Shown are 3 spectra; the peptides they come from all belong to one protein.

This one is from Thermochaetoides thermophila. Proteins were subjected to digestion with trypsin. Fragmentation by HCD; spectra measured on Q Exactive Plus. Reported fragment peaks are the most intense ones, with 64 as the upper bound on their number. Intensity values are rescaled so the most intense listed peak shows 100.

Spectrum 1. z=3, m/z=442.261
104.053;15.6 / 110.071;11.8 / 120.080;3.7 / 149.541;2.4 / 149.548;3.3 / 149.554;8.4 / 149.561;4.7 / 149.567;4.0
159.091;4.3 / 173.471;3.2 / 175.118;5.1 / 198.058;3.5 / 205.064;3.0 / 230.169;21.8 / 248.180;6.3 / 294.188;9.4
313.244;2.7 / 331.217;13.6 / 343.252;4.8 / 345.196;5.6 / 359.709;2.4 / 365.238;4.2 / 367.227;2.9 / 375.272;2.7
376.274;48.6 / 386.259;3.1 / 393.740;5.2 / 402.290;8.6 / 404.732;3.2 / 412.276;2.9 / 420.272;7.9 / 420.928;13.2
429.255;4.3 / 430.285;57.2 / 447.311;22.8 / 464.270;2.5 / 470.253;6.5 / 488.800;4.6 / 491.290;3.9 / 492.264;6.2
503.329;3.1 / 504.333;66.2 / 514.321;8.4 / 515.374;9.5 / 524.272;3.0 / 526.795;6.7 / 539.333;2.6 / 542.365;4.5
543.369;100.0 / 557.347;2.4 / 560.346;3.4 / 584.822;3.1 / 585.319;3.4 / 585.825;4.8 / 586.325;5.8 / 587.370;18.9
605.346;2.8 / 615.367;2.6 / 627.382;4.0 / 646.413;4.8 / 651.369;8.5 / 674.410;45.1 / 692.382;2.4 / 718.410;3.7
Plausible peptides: {"(tmt)-TVLMM(ox)GAK(tmt)": 0.99}
Matched peaks: 376.274 [y1] | 447.311 [y2] | 504.333 [y3] | 651.369 [y4] | 331.217 [b1] | 430.285 [b2] | 543.369 [b3] | 674.410 [b4] | 587.370 [y4-CH4SO] | 718.410 [y5-CH4SO] | 412.276 [b2-H2O] | 402.290 [a2] | 515.374 [a3] | 646.413 [a4] | 420.928 [prec-CH4SO^3] | 205.064 [internal M(ox)G] | 104.053 [immonium M] | 230.169 [tag ion]

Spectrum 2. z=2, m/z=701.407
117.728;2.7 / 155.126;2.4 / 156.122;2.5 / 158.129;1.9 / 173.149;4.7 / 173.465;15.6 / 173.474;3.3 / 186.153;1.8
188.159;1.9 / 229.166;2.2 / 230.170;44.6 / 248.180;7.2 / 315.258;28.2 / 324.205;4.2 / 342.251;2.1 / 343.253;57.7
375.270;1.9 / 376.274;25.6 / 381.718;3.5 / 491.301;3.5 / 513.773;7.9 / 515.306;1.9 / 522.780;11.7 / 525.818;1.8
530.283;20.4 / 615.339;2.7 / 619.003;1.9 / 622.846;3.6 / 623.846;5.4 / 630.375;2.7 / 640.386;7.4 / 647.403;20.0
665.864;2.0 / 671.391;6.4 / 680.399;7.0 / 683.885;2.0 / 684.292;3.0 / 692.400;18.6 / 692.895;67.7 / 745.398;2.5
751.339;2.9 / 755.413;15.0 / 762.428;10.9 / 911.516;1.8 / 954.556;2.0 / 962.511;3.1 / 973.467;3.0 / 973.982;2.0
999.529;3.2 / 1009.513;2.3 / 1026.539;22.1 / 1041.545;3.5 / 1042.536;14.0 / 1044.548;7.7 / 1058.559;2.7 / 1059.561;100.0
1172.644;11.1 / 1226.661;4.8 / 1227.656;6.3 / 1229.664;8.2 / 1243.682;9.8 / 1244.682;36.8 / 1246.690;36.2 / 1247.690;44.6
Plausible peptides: {"(tmt)-LPAEDRDK(tmt)": 0.99}
Matched peaks: 376.274 [y1] | 491.301 [y2] | 647.403 [y3] | 762.428 [y4] | 381.718 [y4^2] | 962.511 [y6] | 1059.561 [y7] | 530.283 [y7^2] | 343.253 [b1] | 640.386 [b4] | 755.413 [b5] | 911.516 [b6] | 1026.539 [b7] | 513.773 [b7^2] | 630.375 [y3-NH3] | 745.398 [y4-NH3] | 1041.545 [y7-H2O] | 1042.536 [y7-NH3] | 1009.513 [b7-NH3] | 315.258 [a1] | 692.400 [prec-H2O^2] | 692.895 [prec-NH3^2] | 684.292 [internal PAEDRD] | 230.170 [tag ion]

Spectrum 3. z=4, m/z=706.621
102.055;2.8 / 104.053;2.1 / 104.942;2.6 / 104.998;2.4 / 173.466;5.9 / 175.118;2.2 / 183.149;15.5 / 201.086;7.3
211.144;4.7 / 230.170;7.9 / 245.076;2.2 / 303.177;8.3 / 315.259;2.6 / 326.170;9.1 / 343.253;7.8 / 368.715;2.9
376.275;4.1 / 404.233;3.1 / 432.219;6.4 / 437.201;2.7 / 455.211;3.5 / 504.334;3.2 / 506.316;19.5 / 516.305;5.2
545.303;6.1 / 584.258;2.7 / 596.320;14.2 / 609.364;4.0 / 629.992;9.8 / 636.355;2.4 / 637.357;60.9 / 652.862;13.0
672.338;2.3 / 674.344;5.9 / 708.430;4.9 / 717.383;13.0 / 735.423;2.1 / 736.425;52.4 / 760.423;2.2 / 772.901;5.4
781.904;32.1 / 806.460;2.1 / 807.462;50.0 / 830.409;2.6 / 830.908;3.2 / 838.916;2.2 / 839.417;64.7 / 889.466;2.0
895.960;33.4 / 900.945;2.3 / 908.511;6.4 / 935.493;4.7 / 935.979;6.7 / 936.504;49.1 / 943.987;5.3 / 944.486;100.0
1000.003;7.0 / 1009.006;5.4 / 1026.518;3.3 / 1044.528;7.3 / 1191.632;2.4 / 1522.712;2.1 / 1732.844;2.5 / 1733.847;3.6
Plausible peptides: {"(tmt)-LYMVAEPLDEELC(cam)K(tmt)EIEAGR": 0.99}
Matched peaks: 175.118 [y1] | 303.177 [y3] | 432.219 [y4] | 545.303 [y5] | 674.344 [y6] | 516.305 [y7^2] | 1191.632 [y8] | 596.320 [y8^2] | 652.862 [y9^2] | 717.383 [y10^2] | 781.904 [y11^2] | 839.417 [y12^2] | 895.960 [y13^2] | 944.486 [y14^2] | 629.992 [y14^3] | 1009.006 [y15^2] | 1044.528 [y16^2] | 343.253 [b1] | 506.316 [b2] | 637.357 [b3] | 736.425 [b4] | 807.462 [b5] | 936.504 [b6] | 772.901 [y11-H2O^2] | 830.409 [y12-H2O^2] | 830.908 [y12-NH3^2] | 935.979 [y14-NH3^2] | 1000.003 [y15-H2O^2] | 315.259 [a1] | 609.364 [a3] | 708.430 [a4] | 908.511 [a6] | 183.149 [internal PL-CO] | 201.086 [internal AE] | 211.144 [internal PL] | 245.076 [internal DE] | 326.170 [internal PLD] | 455.211 [internal EPLD] | 584.258 [internal PLDEE] | 760.423 [internal ELC(cam)K(tmt)] | 102.055 [immonium E] | 104.053 [immonium M] | 230.170 [tag ion]

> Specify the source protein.
Elongation factor 2 (CTHT_0033570, G0S5T7, Chaetomium thermophilum).

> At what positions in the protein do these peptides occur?
LPAEDRDK (309-316), TVLMMGAK (436-443), LYMVAEPLDEELCKEIEAGR (588-607).

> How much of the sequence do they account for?
36 of the 845 residues, or 4%.